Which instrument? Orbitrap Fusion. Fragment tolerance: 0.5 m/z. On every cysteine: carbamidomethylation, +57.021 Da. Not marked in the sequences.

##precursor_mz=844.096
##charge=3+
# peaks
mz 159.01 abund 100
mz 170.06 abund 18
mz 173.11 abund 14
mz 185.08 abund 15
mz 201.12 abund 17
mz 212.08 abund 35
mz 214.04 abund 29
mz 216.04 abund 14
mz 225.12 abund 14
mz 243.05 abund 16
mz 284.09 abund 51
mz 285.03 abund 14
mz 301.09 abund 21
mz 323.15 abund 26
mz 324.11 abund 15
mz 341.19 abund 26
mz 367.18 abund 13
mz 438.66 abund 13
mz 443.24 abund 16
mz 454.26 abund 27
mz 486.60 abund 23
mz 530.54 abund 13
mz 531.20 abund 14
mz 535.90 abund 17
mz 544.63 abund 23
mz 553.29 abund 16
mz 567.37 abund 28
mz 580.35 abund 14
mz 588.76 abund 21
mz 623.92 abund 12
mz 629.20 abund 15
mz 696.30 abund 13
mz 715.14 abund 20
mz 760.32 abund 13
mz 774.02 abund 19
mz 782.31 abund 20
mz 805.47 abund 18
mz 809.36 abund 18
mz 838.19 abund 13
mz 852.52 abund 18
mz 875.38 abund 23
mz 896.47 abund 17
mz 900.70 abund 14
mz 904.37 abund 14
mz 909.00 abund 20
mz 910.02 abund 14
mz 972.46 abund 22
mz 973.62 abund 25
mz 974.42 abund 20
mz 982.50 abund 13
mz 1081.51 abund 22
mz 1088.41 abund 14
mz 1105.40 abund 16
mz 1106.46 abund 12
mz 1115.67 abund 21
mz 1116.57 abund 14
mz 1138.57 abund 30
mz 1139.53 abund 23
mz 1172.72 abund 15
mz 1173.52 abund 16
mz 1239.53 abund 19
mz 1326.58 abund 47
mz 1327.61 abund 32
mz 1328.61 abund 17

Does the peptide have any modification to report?
Yes. To be listed: a heavy SILAC label on K6 and a heavy SILAC label on K24.

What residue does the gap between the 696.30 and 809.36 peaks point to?
Between the peaks lies a gap of 113.06, matching leucine or isoleucine (L/I), for which the residue mass is 113.08.

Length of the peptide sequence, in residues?
The peptide has 24 residues.

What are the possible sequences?
1) WNTEDK[Label:13C(6)15N(2)]VSHVSTGGGASLELLEGK[Label:13C(6)15N(2)] | confident

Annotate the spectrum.
mz,ion
159.01,imm. W
212.08,y2
284.09,b2-NH3 or y5++
301.09,b2
323.15,y3-H2O
341.19,y3
454.26,y4
531.20,b4
553.29,b9++
567.37,y5
629.20,b5-NH3 or y19+++
696.30,y6
782.31,b6 or b15++
809.36,y7
838.19,parent-H2O+++
852.52,b17-H2O++
875.38,y18++
896.47,y8
909.00,b18-H2O++
973.62,b19-H2O++
982.50,b19++
1081.51,y11
1088.41,b9-NH3
1105.40,b9
1106.46,b9 isotope
1115.67,y22++
1138.57,y12
1139.53,y12 isotope
1172.72,y23++
1239.53,y13
1326.58,y14
1327.61,y14 isotope

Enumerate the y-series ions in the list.
y2, y3, y4, y5, y6, y7, y8, y11, y12, y13, y14, y18, y22 and y23.

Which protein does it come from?
Phosphoglycerate kinase 1 (PGK1, P00558), residues 383 to 406 (other genes whose proteins hold it: 1).

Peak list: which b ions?
b2, b4, b9 and b19.

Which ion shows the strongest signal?
The ion imm. W gives the peak at m/z 159.01; it corresponds to the immonium ion of tryptophan.